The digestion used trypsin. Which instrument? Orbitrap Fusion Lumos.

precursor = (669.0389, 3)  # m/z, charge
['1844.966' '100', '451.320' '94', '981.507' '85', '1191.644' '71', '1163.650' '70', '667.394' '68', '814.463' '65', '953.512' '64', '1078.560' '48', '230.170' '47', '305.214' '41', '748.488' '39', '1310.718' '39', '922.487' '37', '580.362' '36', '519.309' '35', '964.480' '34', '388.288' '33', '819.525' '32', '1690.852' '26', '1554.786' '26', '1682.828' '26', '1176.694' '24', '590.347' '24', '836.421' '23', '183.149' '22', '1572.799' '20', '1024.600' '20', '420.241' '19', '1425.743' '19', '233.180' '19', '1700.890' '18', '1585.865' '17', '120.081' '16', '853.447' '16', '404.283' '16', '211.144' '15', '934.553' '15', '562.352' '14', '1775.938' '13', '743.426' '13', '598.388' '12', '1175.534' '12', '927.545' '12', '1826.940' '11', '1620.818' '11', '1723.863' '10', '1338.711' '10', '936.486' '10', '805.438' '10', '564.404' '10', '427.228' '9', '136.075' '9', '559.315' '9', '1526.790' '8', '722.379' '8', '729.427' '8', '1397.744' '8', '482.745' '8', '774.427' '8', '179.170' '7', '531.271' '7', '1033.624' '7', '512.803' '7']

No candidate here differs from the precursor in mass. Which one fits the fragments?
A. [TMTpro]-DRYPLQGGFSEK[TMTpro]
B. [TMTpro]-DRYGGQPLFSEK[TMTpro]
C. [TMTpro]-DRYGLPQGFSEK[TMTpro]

Answer: B

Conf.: high, 99%
Peak annotations:
m/z 451.320: y1
m/z 981.507: b6
m/z 1191.644: b8
m/z 1163.650: a8
m/z 667.394: y3
m/z 814.463: y4
m/z 953.512: a6
m/z 1078.560: b7
m/z 305.214: tag ion
m/z 1310.718: a9
m/z 580.362: y2
m/z 964.480: b6-NH3
m/z 1554.786: b11
m/z 836.421: b5-NH3
m/z 183.149: PL-CO internal
m/z 1024.600: y6
m/z 420.241: b1
m/z 1425.743: b10
m/z 1585.865: y11
m/z 120.081: imm. F
m/z 853.447: b5
m/z 211.144: PL internal
m/z 562.352: y2-H2O
m/z 927.545: y5
m/z 1338.711: b9
m/z 427.228: b5^2+
m/z 136.075: imm. Y
m/z 559.315: b2-NH3
m/z 1526.790: a11
m/z 722.379: b3-NH3
m/z 1397.744: a10
m/z 482.745: b6-NH3^2+
m/z 531.271: b7-NH3^2+
m/z 512.803: y6^2+